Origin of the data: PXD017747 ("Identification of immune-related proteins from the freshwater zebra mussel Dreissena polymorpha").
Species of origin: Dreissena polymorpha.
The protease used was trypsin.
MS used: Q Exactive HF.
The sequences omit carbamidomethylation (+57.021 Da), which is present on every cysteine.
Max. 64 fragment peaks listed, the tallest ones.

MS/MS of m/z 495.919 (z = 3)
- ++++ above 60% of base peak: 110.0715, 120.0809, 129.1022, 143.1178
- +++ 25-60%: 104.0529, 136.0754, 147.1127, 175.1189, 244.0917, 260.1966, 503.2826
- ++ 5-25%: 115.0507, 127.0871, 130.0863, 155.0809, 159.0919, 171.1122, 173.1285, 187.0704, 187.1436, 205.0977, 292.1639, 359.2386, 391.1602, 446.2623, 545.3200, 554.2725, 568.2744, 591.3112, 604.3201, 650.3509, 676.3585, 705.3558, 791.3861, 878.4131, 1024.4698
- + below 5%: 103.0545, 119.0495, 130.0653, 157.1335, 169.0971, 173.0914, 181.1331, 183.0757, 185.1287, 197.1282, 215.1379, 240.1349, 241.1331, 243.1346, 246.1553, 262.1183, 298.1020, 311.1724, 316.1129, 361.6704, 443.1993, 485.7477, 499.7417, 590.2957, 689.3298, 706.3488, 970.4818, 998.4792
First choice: GIYKENMFGGEIK
P(correct): 0.99
Theoretical neutral mass: 1484.7334 Da
Share of listed intensity explained: 69%
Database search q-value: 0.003
Protein match: Uncharacterized protein (DPMN_018825, A0A9D4NHA9)
Protein's organism: Dreissena polymorpha
Peaks accounted for: y1 +K = 147.1127, y2 +I = 260.1966, y4 +GE = 446.2623, y5 +G = 503.2826, y6 +F = 650.3509, y9 +ENM = 1024.4698, b2 +GI = 171.1122, b5 +YKE = 591.3112, b6 +N = 705.3558, y1-H2O = 129.1022, y1-NH3 = 130.0863, y8-NH3 = 878.4131, y10-NH3^2+ = 568.2744, y12-NH3^2+ = 706.3488, a2 = 143.1178, internal-GG = 115.0507, internal-GE = 187.0704, internal-FG = 205.0977, internal-EI-CO = 215.1379, internal-EI = 243.1346, internal-EN = 244.0917, internal-FGG = 262.1183, internal-YK = 292.1639, internal-FGGE = 391.1602, imm M = 104.0529, imm F = 120.0809, imm Y = 136.0754